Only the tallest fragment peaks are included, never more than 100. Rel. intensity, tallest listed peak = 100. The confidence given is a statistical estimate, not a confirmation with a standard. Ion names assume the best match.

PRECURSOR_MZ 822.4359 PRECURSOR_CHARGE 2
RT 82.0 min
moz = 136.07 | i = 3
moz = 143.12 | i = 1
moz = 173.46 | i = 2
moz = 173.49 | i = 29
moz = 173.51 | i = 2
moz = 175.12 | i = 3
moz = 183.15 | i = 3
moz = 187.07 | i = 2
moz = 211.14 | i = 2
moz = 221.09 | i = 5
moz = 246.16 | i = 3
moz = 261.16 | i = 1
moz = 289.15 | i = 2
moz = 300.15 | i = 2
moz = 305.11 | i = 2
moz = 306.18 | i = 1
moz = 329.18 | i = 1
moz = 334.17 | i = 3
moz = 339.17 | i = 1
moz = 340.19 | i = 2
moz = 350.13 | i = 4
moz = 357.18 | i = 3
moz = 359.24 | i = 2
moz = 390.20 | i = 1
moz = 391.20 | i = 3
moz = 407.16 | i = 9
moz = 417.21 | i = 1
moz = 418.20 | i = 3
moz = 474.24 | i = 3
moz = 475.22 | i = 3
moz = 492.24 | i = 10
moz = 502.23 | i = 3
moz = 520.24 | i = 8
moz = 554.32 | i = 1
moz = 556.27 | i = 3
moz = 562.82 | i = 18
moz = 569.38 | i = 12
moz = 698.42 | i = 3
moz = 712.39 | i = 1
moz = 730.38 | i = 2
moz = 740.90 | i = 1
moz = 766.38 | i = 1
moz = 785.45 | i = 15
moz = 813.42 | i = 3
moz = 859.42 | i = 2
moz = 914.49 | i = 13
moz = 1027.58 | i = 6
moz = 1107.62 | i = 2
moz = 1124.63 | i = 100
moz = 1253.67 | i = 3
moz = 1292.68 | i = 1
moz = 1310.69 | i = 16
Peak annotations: 175.12 y1, 246.16 y2, 359.24 y3, 569.38 y5, 698.42 y6, 785.45 y7, 914.49 y8, 1027.58 y9, 1124.63 y10, 562.82 y10++, 1253.67 y11, 1310.69 y12, 712.39 y13++, 740.90 y14++, 221.09 b2, 334.17 b3, 391.20 b4, 520.24 b5, 730.38 b7, 859.42 b8, 1292.68 y12-H2O, 502.23 b5-H2O, 306.18 a3, 492.24 a5, 813.42 prec-H2O++, 183.15 internal PL-CO, 187.07 internal GE, 211.14 internal PL, 300.15 internal IGE, 340.19 internal EPL, 357.18 internal GIGE, 136.07 immonium Y
Match: YGIGEPLESEPIIAR
ID confidence: confident
Next best: none
Modifications: none | Molecular formula: C74H118N18O24 | Calculated mass: 1642.8566 Da | Precursor mass error: +0.4 ppm | Intensity explained: 77% | Backbone bonds with an ion: 13 of 14 | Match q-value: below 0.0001 | Stretches of unproven order: P11-I12

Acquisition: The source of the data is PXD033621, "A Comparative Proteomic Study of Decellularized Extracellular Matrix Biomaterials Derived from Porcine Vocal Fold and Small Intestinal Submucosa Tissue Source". Material from Sus scrofa was analysed. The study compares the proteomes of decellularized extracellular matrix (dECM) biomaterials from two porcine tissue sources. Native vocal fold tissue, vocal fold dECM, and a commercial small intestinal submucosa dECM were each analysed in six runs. Recorded for this sample: material: vocal fold; treatment: native (not decellularized). The proteins had been digested by trypsin. Spectrometer: Orbitrap Fusion.